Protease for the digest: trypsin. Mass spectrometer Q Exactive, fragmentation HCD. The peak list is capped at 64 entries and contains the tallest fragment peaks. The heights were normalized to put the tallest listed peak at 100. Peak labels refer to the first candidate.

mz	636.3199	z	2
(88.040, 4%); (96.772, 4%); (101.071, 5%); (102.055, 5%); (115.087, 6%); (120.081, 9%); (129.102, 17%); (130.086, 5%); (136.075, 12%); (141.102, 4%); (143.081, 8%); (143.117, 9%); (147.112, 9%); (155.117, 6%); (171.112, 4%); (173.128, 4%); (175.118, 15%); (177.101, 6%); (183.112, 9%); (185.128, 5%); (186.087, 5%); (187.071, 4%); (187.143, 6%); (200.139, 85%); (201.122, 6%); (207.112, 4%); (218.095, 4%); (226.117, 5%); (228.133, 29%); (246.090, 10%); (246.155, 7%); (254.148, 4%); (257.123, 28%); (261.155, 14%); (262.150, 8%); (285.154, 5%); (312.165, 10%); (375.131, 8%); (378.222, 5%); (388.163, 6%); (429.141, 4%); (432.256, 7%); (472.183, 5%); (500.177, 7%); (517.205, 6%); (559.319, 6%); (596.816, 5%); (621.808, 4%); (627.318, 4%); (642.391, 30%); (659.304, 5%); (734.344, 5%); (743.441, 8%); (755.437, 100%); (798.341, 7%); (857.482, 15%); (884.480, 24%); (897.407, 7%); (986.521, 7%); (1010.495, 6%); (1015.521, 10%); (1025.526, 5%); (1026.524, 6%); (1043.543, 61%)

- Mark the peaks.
  175.118 [y1 +R], 246.155 [y2 +A], 559.319 [y5 +ALE], 755.437 [y7 +PV], 378.222 [y7²⁺], 884.480 [y8 +E], 1015.521 [y9 +M], 143.081 [b2 +AA], 257.123 [b3 +N], 388.163 [b4 +M], 517.205 [b5 +E], 500.177 [b5-NH3], 115.087 [a2], 627.318 [parent-H2O²⁺], 375.131 [internal NME], 472.183 [internal NMEP], 102.055 [imm E]

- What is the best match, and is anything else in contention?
  AANMEPVALEAR
Reliability: 0.99
Lower-ranked matches: nothing close

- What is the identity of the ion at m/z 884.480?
  Ion y8 is the peak at m/z 884.480: the last 8 residues (EPVALEAR), charge 1+.

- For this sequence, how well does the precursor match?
  With a calculated m/z of 636.3243, the error comes to -6.9 ppm.

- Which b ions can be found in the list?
  b2, b3, b4 and b5.

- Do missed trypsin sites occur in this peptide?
  There are none.